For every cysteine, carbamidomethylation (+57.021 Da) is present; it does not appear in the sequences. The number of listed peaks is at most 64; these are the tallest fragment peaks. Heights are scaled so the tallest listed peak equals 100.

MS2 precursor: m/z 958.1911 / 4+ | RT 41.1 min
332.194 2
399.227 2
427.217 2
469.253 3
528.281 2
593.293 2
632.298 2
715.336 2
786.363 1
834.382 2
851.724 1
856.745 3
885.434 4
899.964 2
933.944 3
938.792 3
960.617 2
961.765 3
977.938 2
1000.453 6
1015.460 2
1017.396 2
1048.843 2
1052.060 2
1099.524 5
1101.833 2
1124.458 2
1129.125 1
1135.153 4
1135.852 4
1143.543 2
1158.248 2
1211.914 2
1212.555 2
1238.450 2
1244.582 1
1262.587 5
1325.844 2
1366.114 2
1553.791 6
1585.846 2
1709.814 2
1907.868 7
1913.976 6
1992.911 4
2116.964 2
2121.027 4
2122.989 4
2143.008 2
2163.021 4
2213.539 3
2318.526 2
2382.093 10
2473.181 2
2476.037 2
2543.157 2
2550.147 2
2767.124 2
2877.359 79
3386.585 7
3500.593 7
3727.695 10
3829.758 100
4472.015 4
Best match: unknown
Measured neutral mass: 3828.735 Da

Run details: The material is from Homo sapiens. Proteins were subjected to digestion with trypsin. Which instrument? maXis.